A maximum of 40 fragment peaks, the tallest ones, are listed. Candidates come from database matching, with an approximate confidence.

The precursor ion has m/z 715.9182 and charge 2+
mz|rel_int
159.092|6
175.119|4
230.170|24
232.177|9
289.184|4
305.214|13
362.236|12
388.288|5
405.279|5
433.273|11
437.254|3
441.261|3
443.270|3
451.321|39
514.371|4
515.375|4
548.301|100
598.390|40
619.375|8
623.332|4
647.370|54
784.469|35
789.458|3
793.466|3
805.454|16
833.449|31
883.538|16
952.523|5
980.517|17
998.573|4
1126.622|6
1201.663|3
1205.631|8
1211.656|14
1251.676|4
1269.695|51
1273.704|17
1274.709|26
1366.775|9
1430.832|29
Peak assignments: 451.321: y1 +K[TMTpro], 598.390: y2 +F, 784.469: y3 +W, 883.538: y4 +V, 998.573: y5 +D, 362.236: b1 +[TMTpro]-G, 433.273: b2 +A, 548.301: b3 +D, 647.370: b4 +V, 833.449: b5 +W, 980.517: b6 +F, 405.279: a2, 619.375: a4, 805.454: a5, 952.523: a6, 1430.832: precursor, 159.092: immonium W, 305.214: whole tag
Sequence: [TMTpro]-GADVWFK[TMTpro]
Reliability: almost certain
Chemical formula: C56[13C]14H105N11[15N]4O16
Intensity explained: 68%
Precursor neutral mass: 1429.822 Da

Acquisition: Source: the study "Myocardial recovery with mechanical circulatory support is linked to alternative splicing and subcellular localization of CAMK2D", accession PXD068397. Sample: Homo sapiens. Protease: trypsin. These spectra were measured on Q Exactive HF-X. These are deconvoluted peaks, so an ion of higher charge, the precursor included, can appear at its 1+ m/z.